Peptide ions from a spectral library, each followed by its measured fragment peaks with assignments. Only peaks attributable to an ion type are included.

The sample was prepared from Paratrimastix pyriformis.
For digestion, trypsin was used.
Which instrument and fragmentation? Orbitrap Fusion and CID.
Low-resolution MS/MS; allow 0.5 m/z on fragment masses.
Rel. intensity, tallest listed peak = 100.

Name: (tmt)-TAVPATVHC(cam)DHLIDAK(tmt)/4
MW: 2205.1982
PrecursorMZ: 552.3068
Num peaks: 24
376.43 19 y1
377.42 4 y1 M+1
402.28 5 b2
447.14 54 y2
501.35 28 b3
504.20 9 b8^2
511.40 93 b12^3
562.32 80 y3
563.43 15 y3 M+1
569.38 12 y13^3
587.41 48 b14^3
600.92 14 y8^2
611.09 9 b15^3
669.50 57 b5 or y9^2
675.63 51 y4
700.98 15 b11-H2O^2
710.07 100 b11^2
718.97 12 y10^2
752.42 12 b6-H2O
766.60 33 b12^2
769.44 9 y11^2
770.38 9 b6
853.57 6 y13^2
869.63 5 b7
P(correct): 99%

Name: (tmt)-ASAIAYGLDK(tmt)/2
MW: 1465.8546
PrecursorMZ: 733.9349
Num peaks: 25
273.30 8 a1
301.25 21 b1
376.30 100 y1
377.32 33 y1 M+1
388.26 23 b2
431.33 12 a3
459.26 40 b3
460.29 15 b3 M+1
491.30 15 y2
492.31 6 y2 M+1
544.29 10 a4
572.37 56 b4
604.40 8 y3
615.35 5 a5
643.40 43 b5
661.42 48 y4
806.39 24 b6
824.45 34 y5
863.40 10 b7
895.46 36 y6
976.57 9 b8
1008.59 13 y7
1079.69 6 y8
1091.62 44 b9
1166.75 9 y9
P(correct): 99%